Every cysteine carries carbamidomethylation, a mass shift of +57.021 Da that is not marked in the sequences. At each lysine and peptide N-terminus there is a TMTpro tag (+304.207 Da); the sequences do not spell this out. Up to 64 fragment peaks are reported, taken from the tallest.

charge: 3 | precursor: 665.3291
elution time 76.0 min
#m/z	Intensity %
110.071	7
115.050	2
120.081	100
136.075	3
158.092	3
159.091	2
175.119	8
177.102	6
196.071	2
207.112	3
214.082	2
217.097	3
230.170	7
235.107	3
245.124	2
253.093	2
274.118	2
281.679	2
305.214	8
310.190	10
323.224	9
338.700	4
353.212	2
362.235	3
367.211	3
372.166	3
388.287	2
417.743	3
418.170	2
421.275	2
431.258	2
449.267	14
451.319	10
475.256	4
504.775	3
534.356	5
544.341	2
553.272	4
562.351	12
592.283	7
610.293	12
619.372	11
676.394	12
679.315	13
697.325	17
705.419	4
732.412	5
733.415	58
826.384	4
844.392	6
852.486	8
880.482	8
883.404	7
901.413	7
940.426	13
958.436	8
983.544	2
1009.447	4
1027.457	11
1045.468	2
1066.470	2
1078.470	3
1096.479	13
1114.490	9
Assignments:
115.05: int GG
120.08: immonium F
158.09: y1-NH3
175.12: y1
196.07: int S(-h2o)SG-H2O
207.11: int FS-CO
214.08: int S(-h2o)SG
217.10: int FS(-h2o)
235.11: int FS
245.12: y2-NH3
274.12: int GFS(-h2o)
305.21: cleaved tag
362.24: b1
421.28: a2
431.26: b2-H2O
449.27: b2
534.36: a3
544.34: b3-H2O
553.27: y5
562.35: b3
592.28: y6-H2O
610.29: y6
619.37: b4
676.39: b5
679.32: y7-H2O
697.33: y7
705.42: a6
733.42: b6
826.38: y8-H2O
844.39: y8
852.49: a7
880.48: b7
883.40: y9-H2O
901.41: y9
940.43: y10-H2O
958.44: y10
1027.46: y11-H2O
1045.47: y11
1096.48: y12-H2O
1114.49: y12
Putative peptide: GSLGGGFS(-h2o)SGGFSGGSFSR
Match confidence: moderate
Close rivals: GSLGGGFSS(-h2o)GGFSGGSFSR [very weak]
Precursor neutral mass: 1992.965 Da

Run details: The analysed material came from Homo sapiens. Digestion enzyme: trypsin. Data were collected with HCD fragmentation on Orbitrap Exploris 480.